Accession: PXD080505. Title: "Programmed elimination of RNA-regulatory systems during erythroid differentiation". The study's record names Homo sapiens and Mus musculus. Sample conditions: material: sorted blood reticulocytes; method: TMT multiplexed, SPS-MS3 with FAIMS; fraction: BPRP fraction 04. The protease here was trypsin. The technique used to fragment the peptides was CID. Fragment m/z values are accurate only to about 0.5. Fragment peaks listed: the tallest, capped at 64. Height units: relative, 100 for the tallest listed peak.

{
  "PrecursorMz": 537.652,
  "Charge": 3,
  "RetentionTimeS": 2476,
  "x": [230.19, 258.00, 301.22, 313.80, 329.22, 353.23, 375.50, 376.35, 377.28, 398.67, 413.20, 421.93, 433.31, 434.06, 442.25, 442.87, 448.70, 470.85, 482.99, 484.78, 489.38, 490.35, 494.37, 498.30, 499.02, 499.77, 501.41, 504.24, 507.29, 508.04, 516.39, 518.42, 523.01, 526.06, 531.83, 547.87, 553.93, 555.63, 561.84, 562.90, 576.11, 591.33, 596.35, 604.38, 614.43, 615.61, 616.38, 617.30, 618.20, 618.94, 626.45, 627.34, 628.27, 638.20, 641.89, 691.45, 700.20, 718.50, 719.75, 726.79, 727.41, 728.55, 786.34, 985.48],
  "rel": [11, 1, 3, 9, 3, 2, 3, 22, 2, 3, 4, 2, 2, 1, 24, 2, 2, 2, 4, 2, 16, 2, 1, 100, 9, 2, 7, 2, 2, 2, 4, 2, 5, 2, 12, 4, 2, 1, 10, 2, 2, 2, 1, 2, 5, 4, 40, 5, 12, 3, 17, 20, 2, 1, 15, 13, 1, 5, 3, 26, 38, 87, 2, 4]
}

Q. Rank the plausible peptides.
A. [TMT6plex]-AISLNPC[Carbamidomethyl]HLK[TMT6plex]
Probability: 99%

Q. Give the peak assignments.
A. 728.55 (b_5); 442.25 (y_5^2); 376.35 (y_1); 626.45 (y_3); 489.38 (y_2); 618.20 (b_9^2); 531.83 (precursor-H2O^3); 561.84 (b_8^2); 313.80 (y_3^2); 501.41 (b_3); 614.43 (b_4); 985.48 (b_7); 301.22 (b_1); 490.35 (y_2 isotope); 377.28 (y_1 isotope)

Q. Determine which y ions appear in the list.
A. y1, y2, y3 and y5.

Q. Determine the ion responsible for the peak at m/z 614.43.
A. The ion observed at m/z 614.43 is b_4. It represents the first 4 residues (AISL), charge 1+.